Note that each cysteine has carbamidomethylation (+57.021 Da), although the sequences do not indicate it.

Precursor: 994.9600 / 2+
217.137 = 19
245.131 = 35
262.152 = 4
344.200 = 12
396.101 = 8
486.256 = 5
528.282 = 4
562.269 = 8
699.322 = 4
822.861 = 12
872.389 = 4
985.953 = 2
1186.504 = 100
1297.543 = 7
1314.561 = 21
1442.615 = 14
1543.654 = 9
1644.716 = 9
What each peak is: y2 = 262.152; y4 = 562.269; y5 = 699.322; y9 = 1186.504; y10 = 1314.561; y11 = 1442.615; y12 = 1543.654; y13 = 1644.716; y13++ = 822.861; y14++ = 872.389; b2 = 245.131; b3 = 344.200; y10-NH3 = 1297.543; b5-H2O = 528.282; a2 = 217.137; precursor-NH3++ = 985.953
Suggested sequence: MLVTTQQPTCEHNWSR isolated at M+1
Match probability: 90%
Elemental formula: C83H130N26O27S2
Matched intensity: 95%
Cleavages seen: 9 of 15
Precursor neutral mass: 1987.905 Da (M+1 peak)

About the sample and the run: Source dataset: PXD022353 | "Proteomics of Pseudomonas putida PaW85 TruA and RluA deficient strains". This one is from Pseudomonas putida KT2440. Experimental condition: strain: PaW85 (KT2440 isogenic); material: whole cells; genotype: truA deletion; medium: M9 glucose + casamino acids; time: mid-log phase. Protein cleavage by trypsin. Instrument | LTQ Orbitrap XL.